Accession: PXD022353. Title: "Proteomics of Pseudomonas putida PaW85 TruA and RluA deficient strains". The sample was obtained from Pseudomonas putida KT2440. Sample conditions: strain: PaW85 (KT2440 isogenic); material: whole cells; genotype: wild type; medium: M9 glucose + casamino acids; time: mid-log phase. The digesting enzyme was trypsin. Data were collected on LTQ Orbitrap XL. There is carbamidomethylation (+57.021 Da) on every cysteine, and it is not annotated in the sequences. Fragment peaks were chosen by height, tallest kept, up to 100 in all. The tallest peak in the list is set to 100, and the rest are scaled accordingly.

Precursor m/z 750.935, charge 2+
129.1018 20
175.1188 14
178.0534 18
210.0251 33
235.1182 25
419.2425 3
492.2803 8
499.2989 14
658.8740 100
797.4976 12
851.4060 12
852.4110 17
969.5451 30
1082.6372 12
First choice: ALPHIGDGLKPVQR [good, 90%]
Modified residues: none
Bond coverage: 6 of 13
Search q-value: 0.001
Protein's organism: Pseudomonas putida
Identified fragments: y1 = 175.12, int PH = 235.12, b4 = 419.24, y4 = 499.30, y12(2+) = 658.87, y7 = 797.50, y9 = 969.55, y10 = 1082.64